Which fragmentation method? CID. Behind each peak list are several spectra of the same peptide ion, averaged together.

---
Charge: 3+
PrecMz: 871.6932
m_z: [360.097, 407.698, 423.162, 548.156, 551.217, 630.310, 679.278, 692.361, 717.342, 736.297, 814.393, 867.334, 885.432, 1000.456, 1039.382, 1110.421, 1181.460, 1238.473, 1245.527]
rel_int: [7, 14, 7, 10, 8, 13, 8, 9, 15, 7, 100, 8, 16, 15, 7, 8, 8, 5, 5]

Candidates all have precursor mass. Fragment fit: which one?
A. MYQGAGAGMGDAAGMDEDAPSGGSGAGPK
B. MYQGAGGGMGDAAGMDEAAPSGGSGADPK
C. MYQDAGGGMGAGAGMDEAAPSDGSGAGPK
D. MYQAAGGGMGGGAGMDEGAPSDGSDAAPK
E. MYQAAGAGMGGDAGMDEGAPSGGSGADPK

A
A count of matched b and y ions gives 15 for A, 2 for B, 2 for C, 4 for D and 5 for E.

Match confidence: confident, 99%
Peaks accounted for: 630.31 [y8+], 717.34 [y9+], 814.39 [y10+], 407.70 [y10++], 885.43 [y11+], 1000.46 [y12+], 423.16 [b3+], 551.22 [b5+], 679.28 [b7+], 736.30 [b8+], 867.33 [b9+], 1039.38 [b11+], 1110.42 [b12+], 1181.46 [b13+], 1238.47 [b14+], 360.10 [internal DED]